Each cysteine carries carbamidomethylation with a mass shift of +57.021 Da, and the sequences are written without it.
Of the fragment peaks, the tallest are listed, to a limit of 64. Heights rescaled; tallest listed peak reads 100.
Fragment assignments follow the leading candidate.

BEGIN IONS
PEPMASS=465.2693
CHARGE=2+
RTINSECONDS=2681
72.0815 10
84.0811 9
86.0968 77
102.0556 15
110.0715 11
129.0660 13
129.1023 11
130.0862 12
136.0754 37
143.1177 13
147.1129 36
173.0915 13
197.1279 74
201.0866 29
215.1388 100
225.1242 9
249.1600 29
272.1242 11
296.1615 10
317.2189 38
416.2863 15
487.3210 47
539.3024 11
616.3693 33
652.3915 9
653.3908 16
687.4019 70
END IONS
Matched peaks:
147.1129 y1 +K
317.2189 y3 +GI
416.2863 y4 +V
487.3210 y5 +A
616.3693 y6 +E
687.4019 y7 +A
129.1023 y1-H2O
130.0862 y1-NH3
225.1242 b2-H2O
296.1615 b3-H2O
102.0556 a1
215.1388 a2
173.0915 internal AE-CO
201.0866 internal AE
272.1242 internal AEA
72.0815 imm V
84.0811 imm K-NH3
86.0968 imm L/I
Ranked matches:
  EIAEAVGIK 99%
PTMs: none | Chemical formula: C41H72N10O14 | Calculated monoisotopic mass: 928.5229 Da | Share of listed intensity explained: 72% | Bonds covered: 6 of 8 | Residues the ladder does not order: E1-I2, G7-I8

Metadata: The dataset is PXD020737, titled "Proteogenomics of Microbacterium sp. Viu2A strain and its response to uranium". The material is from Microbacterium sp. Conditions of this sample: strain: Viu2A. Proteolysis was carried out with trypsin. Instrument of acquisition: Q Exactive HF.